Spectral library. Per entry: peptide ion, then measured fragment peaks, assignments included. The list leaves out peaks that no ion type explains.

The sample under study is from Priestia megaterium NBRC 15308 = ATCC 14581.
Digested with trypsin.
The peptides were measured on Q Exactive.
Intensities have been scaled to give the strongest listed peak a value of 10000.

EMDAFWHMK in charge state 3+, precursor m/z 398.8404
84.045 2075 <immonium E-H2O> / 84.081 1955 <immonium K-NH3> / 88.040 585 <immonium D> / 102.055 397 <a1> / 104.053 1244 <immonium M> /
110.072 2303 <immonium H> / 120.081 10000 <immonium F> / 129.102 1199 <y1-H2O> / 130.086 1340 <y1-NH3> / 147.113 1554 <y1> /
159.091 2251 <immonium W> / 243.079 1183 <b2-H2O> / 278.152 1394 <y2> / 292.638 275 <y4-NH3^2> / 358.107 430 <b3-H2O> /
374.682 303 <y5^2> / 397.200 397 <y3-H2O> / 415.212 2083 <y3> / 455.186 716 <internal WHM> / 471.214 1322 <internal FWH> /
601.290 1892 <y4> / 748.361 757 <y5>
Estimated confidence: 99%

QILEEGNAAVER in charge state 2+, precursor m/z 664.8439
112.087 498 <immonium R-NH3> / 157.108 395 <y1-H2O> / 158.092 1223 <y1-NH3> / 175.119 10000 <y1> / 214.155 2931 <a2> /
224.139 1533 <b2-H2O> / 242.149 770 <b2> / 304.160 560 <y2> / 337.224 542 <b3-H2O> / 403.230 528 <y3> /
474.266 567 <y4> / 545.299 580 <y5> / 716.366 2166 <y7> / 845.411 1322 <y8> / 974.450 940 <y9> /
1087.536 1395 <y10>
Estimated confidence: 99%

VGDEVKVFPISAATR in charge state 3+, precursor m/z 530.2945
115.087 737 <internal AA-CO> / 120.081 5117 <immonium F> / 129.102 5850 <a2> / 131.081 453 <internal SA-CO> / 143.081 439 <internal AA> /
157.097 724 <b2> / 158.092 915 <y1-NH3> / 159.076 488 <internal SA> / 173.056 1024 <internal GD> / 173.128 2456 <internal IS-CO> /
175.119 3125 <y1> / 183.113 641 <internal IS-H2O> / 183.149 2500 <internal PI-CO> / 201.123 511 <internal IS> / 211.144 618 <internal PI> /
228.171 423 <internal VK> / 229.119 475 <internal EV> / 245.076 738 <internal DE> / 259.140 1343 <y2-NH3> / 272.124 724 <b3> /
276.167 405 <y2> / 302.098 876 <internal GDE> / 330.175 632 <y3-NH3> / 347.204 1366 <y3> / 358.210 470 <y7^2> /
373.171 405 <a4> / 401.167 707 <b4> / 418.241 1436 <y4> / 472.271 470 <y9-H2O^2> / 500.234 591 <b5> /
505.273 10000 <y5> / 618.356 1786 <y6> / 628.330 455 <b6> / 709.384 430 <b7-H2O> / 715.409 3416 <y7> /
862.474 2041 <y8> / 874.474 759 <b8> / 961.549 1243 <y9>
Estimated confidence: 99%

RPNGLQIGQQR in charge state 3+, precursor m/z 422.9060
101.071 3638 <immonium Q> / 112.087 619 <immonium R-NH3> / 143.117 632 <internal GL-CO> / 157.108 552 <y1-H2O> / 158.092 783 <y1-NH3> /
171.112 363 <internal GL> / 175.119 2920 <y1> / 186.087 968 <internal GQ> / 237.134 298 <b2-NH3> / 254.160 1163 <b2> /
269.124 710 <internal PNG> / 269.658 388 <b5^2> / 286.150 1326 <y2-NH3> / 303.176 1043 <y2> / 368.203 487 <b3> /
397.230 2318 <a4> / 407.213 356 <b4-H2O> / 408.199 557 <b4-NH3> / 413.223 325 <y3-H2O> / 414.209 630 <y3-NH3> /
425.225 10000 <b4> / 431.234 1071 <y3> / 471.230 1011 <y4-NH3> / 488.257 8647 <y4> / 510.314 4724 <a5> /
521.282 272 <b5-NH3> / 538.310 4565 <b5> / 601.341 4011 <y5> / 638.372 1194 <a6> / 666.367 3176 <b6> /
712.371 994 <y6-NH3>
Estimated confidence: 99%

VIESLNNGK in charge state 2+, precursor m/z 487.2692
72.081 4888 <immonium V> / 84.081 1079 <immonium K-NH3> / 86.097 10000 <immonium L/I> / 102.055 153 <immonium E> / 129.102 811 <y1-H2O> /
130.086 384 <y1-NH3> / 147.113 347 <y1> / 185.165 9180 <a2> / 186.124 194 <y2-H2O> / 204.134 473 <y2> /
213.159 1302 <b2> / 215.139 247 <internal IE-CO> / 243.133 154 <internal IE> / 301.150 153 <y3-NH3> / 318.177 217 <y3> /
415.192 203 <y4-NH3> / 432.220 301 <y4> / 632.336 328 <y6> / 743.367 106 <y7-H2O> / 761.374 252 <y7>
Estimated confidence: 99%